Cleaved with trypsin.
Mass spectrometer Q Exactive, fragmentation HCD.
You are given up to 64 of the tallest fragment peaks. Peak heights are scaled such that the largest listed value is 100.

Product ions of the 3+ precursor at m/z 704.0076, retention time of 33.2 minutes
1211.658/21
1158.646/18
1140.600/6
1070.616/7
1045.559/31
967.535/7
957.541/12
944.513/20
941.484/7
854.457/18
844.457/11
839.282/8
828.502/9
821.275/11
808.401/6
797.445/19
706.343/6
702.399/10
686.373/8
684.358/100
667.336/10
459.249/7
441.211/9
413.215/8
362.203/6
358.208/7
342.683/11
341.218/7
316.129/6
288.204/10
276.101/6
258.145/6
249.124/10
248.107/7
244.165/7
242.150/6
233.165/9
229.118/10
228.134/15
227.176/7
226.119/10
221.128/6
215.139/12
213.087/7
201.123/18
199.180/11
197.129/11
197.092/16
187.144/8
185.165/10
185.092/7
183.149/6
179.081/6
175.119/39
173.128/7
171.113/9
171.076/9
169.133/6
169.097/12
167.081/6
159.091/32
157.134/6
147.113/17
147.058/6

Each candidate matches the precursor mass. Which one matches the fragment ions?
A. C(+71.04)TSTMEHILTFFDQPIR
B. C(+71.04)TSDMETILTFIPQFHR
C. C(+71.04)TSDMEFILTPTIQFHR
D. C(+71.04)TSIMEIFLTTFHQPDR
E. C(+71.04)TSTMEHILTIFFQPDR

B (C(+71.04)TSDMETILTFIPQFHR).

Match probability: 99%
Explained peaks: y5 (684.358); y1 (175.119); y8 (1045.559); y7 (944.513); y6 (797.445); y9 (1158.646); b7-H2O (821.275); y5²⁺ (342.683); y5-NH3 (667.336); b7 (839.282); a2 (248.107); y3 (459.249); a1 (147.058); b2 (276.101)